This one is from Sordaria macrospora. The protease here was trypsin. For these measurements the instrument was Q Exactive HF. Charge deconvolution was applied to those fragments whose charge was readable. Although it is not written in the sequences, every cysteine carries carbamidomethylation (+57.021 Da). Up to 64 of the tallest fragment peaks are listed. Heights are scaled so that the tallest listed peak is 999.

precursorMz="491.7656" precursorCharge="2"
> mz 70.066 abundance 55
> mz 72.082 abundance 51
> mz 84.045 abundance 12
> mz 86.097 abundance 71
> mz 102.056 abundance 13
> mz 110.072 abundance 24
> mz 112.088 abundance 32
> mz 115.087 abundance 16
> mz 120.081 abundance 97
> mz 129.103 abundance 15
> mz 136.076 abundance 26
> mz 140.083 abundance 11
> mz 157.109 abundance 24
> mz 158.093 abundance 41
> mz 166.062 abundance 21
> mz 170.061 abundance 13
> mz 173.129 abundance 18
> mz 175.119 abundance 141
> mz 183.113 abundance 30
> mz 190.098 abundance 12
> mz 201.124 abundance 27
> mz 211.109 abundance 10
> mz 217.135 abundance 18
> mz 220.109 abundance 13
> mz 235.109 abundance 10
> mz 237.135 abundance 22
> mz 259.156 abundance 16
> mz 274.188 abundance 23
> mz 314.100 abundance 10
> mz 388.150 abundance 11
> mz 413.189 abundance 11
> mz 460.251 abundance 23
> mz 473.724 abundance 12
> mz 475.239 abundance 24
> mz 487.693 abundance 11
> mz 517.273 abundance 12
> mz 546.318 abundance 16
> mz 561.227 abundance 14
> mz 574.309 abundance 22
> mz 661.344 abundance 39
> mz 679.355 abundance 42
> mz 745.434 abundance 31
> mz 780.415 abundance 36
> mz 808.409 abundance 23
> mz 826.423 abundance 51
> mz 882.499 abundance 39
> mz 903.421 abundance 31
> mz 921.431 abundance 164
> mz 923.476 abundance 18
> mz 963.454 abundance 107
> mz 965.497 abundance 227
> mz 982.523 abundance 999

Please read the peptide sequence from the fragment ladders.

A neutral mass of 981.517 Da follows from the precursor at m/z 491.7656 with charge 2+.

The y series is read from the C-terminus and starts from water plus a proton (19.018):
y1 175.119: +156.101 = R
y(n) 679.355: +504.236 = a gap (residues unknown)
y(n) 826.423: +147.068 = F
Going from the last y ion to the whole peptide (MH+): 156.10 = R

b ladder, starting at 1.007 for a proton, read from the N-terminus:
b(n) 475.239: +474.232 = a gap (residues unknown)
b(n) 574.309: +99.070 = V
b(n) 661.344: +87.035 = S
b(n) 808.409: +147.065 = F
Delta mass, final b ion to full peptide (MH+ minus water): 156.10 = R

From b 475.239, y 679.355 and the neutral mass: 171.06 = a gap that could be G + N

Reading, N- to C-terminus: RF[gap 171.06]VSFR (unresolved stretches are given as masses).

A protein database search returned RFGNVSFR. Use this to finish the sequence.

Gap 171.06 -> GN (171.064)
The whole peptide comes to 981.514 Da, against 981.517 measured.

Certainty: 0.99
Ion assignments:
982.523 → p
175.119 → y1
120.081 → imm. F
826.423 → y7
72.082 → imm. V
679.355 → y6
158.093 → y1-NH3
661.344 → b6
780.415 → a7
112.088 → imm. R-NH3
157.109 → y1-H2O
475.239 → b4
808.409 → b7
574.309 → b5
546.318 → a5